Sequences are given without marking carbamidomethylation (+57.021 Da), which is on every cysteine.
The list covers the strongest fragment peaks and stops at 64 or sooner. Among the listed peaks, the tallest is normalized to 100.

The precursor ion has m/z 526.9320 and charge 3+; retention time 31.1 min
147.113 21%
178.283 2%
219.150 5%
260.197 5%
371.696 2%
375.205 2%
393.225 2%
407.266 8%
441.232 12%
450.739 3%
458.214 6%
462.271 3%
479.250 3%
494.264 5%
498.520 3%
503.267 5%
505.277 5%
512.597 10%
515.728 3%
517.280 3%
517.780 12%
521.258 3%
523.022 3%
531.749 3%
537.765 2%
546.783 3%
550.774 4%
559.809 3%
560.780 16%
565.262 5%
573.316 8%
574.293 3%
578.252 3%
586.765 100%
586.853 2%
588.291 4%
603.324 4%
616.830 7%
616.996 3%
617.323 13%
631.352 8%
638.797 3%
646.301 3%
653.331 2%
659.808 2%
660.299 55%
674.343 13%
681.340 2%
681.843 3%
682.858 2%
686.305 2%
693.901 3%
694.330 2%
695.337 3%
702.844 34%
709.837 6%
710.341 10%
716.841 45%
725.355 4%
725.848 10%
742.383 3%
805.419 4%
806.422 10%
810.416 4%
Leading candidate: (carb)-VDNRRQNMDFLK
Conf.: outside chance
Peaks accounted for: 586.765 b9^2+; 660.299 b10^2+; 716.841 b11^2+; 147.113 y1; 441.232 y10^3+; 710.341 y11-NH3^2+; 407.266 y3; 260.197 y2; 521.258 precursor-NH3^3+; 578.252 b9-NH3^2+; 653.331 y5

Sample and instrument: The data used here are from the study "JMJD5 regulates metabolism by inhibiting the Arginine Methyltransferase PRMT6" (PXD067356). Organisms in this study: Homo sapiens and Mus musculus. Experimental condition: genotype: JMJD5 wild type. The peptides result from digestion with trypsin. Data were collected with HCD fragmentation on Orbitrap Fusion Lumos.